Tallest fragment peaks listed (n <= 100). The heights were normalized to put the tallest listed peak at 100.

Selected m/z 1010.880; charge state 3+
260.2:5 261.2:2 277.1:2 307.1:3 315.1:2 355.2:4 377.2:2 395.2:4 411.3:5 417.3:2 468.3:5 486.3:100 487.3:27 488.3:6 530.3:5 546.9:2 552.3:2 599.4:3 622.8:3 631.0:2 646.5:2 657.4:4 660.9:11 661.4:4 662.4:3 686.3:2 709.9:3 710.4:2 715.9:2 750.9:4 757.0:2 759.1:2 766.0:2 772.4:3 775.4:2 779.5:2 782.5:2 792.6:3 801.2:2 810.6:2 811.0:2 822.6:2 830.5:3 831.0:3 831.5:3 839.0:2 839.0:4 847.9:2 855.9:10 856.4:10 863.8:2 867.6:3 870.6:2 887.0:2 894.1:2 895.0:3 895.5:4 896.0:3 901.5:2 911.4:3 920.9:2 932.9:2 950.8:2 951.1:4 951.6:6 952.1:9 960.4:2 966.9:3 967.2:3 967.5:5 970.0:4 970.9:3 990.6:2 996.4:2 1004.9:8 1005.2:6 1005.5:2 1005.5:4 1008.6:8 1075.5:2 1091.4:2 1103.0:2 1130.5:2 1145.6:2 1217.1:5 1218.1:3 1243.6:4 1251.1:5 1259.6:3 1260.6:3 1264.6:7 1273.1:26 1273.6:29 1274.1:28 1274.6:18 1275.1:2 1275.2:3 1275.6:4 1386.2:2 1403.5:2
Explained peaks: 260.2 = y2 | 411.3 = b4-H2O | 468.3 = y4-H2O | 486.3 = y4 | 487.3 = y4 13C | 530.3 = b5 | 660.9 = b12^2 | 750.9 = y13^2 | 855.9 = y15^2 | 970.0 = y17^2 | 1130.5 = y10 | 1243.6 = y11 | 1273.6 = b23^2
Leading candidate: LLTTTPRPVIVEPLEQLDDEDGLPEKL
Match confidence: probable
Chemical formula: C135H224N32O46
Calculated mass: 3029.6172 Da
Share of listed intensity explained: 39%
Bonds covered: 8 of 26
Protein: Splicing factor, proline- and glutamine-rich (SFPQ, P23246)
Organism: Homo sapiens
Measured neutral mass: 3029.618 Da
Stretches of unproven order: L1-T5, P6-I10, V11-E12, P13-L14, E15-Q16, D18-L23, P24-E25, K26-L27

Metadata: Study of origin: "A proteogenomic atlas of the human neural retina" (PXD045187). Organism of origin: Homo sapiens. Conditions of this sample: material: neural retina; clinical group: healthy (no visual impairment). Peptides were generated by digestion with chymotrypsin. MS used: timsTOF Pro 2. Fragments were measured at unit resolution, so match them within 0.5 m/z.